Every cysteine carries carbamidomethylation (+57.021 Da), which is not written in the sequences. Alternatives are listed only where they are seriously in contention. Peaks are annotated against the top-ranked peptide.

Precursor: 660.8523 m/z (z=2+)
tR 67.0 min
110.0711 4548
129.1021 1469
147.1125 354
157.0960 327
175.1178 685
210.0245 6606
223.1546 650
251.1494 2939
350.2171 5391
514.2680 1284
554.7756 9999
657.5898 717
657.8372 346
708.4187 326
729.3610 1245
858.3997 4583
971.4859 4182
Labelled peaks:
554.78: y10(2+)
350.22: b3
858.40: y8
110.07: imm(H)
971.49: y9
251.15: int LH
514.27: y5
729.36: y7
175.12: y1
223.15: int LH-CO
Peptide: VLHLETNPGNAR
P(correct): 0.99
Modifications: none
Molecular formula: C56H93N19O18
Calculated mass: 1319.6946 Da
Precursor error: -3.4 ppm
Matched intensity: 78%
Bond coverage: 6 of 11
Protein: UPF0313 protein PP_4872 (PP_4872, Q88DF3)
Order not shown by the fragments: V1-L2, T6-N7, P8-A11

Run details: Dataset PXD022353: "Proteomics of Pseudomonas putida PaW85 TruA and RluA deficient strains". Sample: Pseudomonas putida KT2440. Sample details: strain: PaW85 (KT2440 isogenic); material: whole cells; genotype: rluA deletion; medium: M9 glucose + casamino acids; time: mid-log phase. Proteins were cut into peptides with trypsin. For these measurements the instrument was LTQ Orbitrap XL.